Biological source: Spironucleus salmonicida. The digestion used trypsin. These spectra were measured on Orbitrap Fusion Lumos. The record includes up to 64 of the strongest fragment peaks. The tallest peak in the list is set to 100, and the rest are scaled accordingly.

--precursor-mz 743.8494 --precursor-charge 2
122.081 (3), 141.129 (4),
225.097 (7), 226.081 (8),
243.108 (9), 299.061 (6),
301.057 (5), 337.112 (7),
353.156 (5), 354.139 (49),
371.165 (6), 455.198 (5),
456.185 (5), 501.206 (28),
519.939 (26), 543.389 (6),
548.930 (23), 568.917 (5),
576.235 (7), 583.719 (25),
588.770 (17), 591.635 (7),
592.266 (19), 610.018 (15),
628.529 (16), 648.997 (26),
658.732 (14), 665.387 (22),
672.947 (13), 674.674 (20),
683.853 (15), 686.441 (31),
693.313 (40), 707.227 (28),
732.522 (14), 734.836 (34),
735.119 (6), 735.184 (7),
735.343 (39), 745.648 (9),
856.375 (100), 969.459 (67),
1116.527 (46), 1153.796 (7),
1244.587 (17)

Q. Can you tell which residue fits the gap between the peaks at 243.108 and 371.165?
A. For a gap of 128.057, the match is glutamine (Q), with residue mass 128.059.

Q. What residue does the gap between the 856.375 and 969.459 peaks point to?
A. Observed 113.084, residue mass 113.084, matched to leucine or isoleucine (L/I).

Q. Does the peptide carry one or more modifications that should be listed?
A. The answer is no.

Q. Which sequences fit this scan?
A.
1) QNQFLYTSENSR (high, 99%)

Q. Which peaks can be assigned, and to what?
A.
225.097,b2-H2O
226.081,b2-NH3
243.108,b2
353.156,b3-H2O
354.139,b3-NH3
371.165,b3
501.206,b4-NH3
592.266,y5
693.313,y6
734.836,p-H2O++
735.343,p-H2O++ isotope
856.375,y7
969.459,y8
1116.527,y9
1244.587,y10

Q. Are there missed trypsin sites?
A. None were missed.